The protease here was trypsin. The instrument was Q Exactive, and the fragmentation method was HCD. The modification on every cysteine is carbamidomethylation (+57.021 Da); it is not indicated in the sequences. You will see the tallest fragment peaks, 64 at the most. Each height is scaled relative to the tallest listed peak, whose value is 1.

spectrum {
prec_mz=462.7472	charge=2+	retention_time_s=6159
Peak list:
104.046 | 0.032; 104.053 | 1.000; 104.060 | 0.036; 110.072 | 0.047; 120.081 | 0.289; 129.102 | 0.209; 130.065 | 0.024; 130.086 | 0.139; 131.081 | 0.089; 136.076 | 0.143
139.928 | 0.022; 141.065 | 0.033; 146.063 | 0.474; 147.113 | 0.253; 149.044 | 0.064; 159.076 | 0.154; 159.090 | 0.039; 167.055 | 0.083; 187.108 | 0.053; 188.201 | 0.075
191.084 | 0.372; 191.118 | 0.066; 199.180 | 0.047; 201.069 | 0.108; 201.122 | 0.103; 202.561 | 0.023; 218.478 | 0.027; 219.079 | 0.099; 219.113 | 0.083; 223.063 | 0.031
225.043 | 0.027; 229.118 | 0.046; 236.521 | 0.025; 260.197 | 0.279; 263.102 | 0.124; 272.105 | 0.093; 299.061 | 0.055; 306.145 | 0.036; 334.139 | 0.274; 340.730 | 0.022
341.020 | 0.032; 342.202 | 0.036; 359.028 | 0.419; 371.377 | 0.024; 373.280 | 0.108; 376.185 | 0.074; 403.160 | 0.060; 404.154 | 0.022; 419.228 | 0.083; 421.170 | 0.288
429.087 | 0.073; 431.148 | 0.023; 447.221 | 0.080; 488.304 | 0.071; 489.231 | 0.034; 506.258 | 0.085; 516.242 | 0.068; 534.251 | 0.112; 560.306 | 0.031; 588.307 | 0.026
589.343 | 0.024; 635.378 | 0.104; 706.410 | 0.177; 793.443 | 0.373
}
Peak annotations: 147.113 [y1+], 260.197 [y2+], 373.280 [y3+], 488.304 [y4+], 635.378 [y5+], 706.410 [y6+], 793.443 [y7+], 219.079 [b2+], 129.102 [y1-H2O+], 130.086 [y1-NH3+], 201.069 [b2-H2O+], 272.105 [b3-H2O+], 191.084 [a2+], 131.081 [SA-CO internal], 141.065 [SA-H2O internal], 159.076 [SA internal], 191.118 [AF-CO internal], 201.122 [DI-CO internal], 219.113 [AF internal], 229.118 [DI internal], 263.102 [FD internal], 306.145 [SAF internal], 334.139 [AFD internal], 342.202 [DIL internal], 376.185 [FDI internal], 421.170 [SAFD internal], 447.221 [AFDI internal], 104.053 [imm(M)], 120.081 [imm(F)]
Possible identities: {"MSAFDILK": "confident"}
Modifications: none
Elemental formula: C42H69N9O12S
Precursor mass error: +1.3 ppm
Matched intensity: 68%
Bonds covered: 7 of 7
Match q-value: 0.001
Order not fixed by the main ion series: none